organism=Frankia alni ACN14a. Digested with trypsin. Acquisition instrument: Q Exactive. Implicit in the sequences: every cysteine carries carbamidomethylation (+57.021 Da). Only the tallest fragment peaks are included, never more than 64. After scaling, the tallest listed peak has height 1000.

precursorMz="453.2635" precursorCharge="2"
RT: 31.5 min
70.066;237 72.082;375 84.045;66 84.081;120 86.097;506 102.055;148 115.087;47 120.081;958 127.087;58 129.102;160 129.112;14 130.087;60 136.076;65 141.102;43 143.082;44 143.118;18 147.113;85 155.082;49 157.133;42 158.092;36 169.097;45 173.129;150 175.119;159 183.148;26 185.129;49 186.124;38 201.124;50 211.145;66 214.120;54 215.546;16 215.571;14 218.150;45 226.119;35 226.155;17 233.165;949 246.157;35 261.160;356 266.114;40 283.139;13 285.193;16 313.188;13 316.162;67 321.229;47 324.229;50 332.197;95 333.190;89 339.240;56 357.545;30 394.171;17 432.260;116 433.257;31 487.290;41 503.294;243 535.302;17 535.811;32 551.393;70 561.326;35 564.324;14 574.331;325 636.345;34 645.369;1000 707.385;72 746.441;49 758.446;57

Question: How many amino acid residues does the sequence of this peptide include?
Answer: 9 amino acid residues.

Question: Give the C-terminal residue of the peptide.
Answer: R, that is, arginine.

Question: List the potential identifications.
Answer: {"FLAAAVSAR": "high, 99%"}

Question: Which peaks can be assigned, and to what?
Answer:
m/z 645.369: y7
m/z 120.081: immonium F
m/z 233.165: a2
m/z 86.097: immonium L/I
m/z 72.082: immonium V
m/z 261.160: b2
m/z 574.331: y6
m/z 503.294: y5
m/z 175.119: y1
m/z 432.260: y4
m/z 332.197: b3
m/z 333.190: y3
m/z 316.162: y3-NH3
m/z 758.446: y8
m/z 214.120: internal AAA
m/z 185.129: internal LA
m/z 115.087: internal AA-CO
m/z 143.082: internal AA
m/z 157.133: internal LA-CO
m/z 158.092: y1-NH3
m/z 246.157: y2
m/z 129.112: immonium R
m/z 313.188: internal AAAV